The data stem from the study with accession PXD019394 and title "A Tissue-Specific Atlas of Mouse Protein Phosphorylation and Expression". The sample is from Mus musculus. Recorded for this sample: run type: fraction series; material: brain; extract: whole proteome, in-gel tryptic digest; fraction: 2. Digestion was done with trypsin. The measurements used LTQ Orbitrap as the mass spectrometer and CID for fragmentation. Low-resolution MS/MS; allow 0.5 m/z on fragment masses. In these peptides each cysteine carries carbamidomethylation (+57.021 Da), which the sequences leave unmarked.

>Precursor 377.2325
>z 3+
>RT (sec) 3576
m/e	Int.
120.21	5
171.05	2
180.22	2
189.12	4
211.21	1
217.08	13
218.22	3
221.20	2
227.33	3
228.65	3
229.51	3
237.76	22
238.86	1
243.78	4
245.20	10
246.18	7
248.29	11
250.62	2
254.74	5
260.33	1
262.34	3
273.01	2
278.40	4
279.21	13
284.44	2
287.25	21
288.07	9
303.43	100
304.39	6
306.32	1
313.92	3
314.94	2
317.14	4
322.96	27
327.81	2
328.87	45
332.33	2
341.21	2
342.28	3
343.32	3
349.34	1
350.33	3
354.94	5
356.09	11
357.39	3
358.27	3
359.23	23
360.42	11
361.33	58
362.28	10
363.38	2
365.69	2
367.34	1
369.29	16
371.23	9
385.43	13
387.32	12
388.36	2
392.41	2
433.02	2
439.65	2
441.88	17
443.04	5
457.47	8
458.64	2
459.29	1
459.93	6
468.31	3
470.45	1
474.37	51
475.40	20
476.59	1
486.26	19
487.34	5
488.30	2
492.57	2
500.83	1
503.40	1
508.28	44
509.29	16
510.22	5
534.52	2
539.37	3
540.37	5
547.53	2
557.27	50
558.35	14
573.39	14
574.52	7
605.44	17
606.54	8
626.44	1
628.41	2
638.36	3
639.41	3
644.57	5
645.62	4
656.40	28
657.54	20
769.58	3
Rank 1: SEAVVAVLLTK
Estimated confidence: high, 99%
Next best: none in contention
Elemental formula: C51H92N12O16 | Monoisotopic mass: 1128.6754 Da | Precursor mass error: +0.2 ppm | Matched intensity: 57% | Backbone bonds with an ion: 7 of 10 | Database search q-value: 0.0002 | Source protein: Fatty acid synthase (Fasn, P19096) | Residues: 225-235 | Measured neutral mass: 1128.676 Da | Residues the ladder does not order: S1-E2, A3-V4, T10-K11
Labelled peaks:
189.12  a2
217.08  b2
237.76  y4++
248.29  y2
279.21  b6++
287.25  y5++
322.96  y6++
328.87  b7++
359.23  a4
361.33  y3
362.28  y3 M+1
369.29  b4-H2O
371.23  parent-H2O+++
385.43  b8++
387.32  b4
388.36  b4 M+1
441.88  b9++
468.31  b5-H2O
474.37  y4
475.40  y4 M+1
486.26  b5
487.34  b5 M+1
557.27  b6
558.35  b6 M+1
573.39  y5
574.52  y5 M+1
638.36  b7-H2O
644.57  y6
656.40  b7
769.58  b8